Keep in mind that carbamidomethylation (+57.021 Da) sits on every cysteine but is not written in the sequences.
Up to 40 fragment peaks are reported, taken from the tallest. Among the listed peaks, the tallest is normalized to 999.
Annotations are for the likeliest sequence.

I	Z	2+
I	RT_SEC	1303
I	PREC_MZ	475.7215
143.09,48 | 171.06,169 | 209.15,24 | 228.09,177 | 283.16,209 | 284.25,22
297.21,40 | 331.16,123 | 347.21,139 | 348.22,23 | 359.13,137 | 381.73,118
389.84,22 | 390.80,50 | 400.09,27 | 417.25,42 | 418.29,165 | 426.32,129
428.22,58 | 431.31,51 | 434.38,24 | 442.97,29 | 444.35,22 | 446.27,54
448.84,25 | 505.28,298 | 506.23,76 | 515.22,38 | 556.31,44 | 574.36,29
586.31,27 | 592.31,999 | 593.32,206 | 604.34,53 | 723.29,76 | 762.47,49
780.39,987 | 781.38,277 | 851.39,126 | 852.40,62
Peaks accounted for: 505.28 y4 | 418.29 y3 | 331.16 b6 2+ | 506.23 y4 isotope | 428.22 b4-H2O | 446.27 b4 | 515.22 b5-H2O
Likeliest peptide: [Acetyl]-MSANSKDR (90%)
Mods: acetylation on the N-terminus | Explained intensity: 15% | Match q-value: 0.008 | Species: Saccharomyces cerevisiae | Order not shown by the fragments: M1-N4, D7-R8

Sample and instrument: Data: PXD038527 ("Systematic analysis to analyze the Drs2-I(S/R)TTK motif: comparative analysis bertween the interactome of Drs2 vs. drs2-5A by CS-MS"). Taxonomy: Saccharomyces cerevisiae. Conditions of this sample: material: cells; treatment: DSSO crosslinking 2.5 mM; extract: GFP-Trap pull-down. Digested with trypsin. Fragmentation: CID; instrument: LTQ Orbitrap Velos. MS2 resolution: low (0.5 m/z tolerance).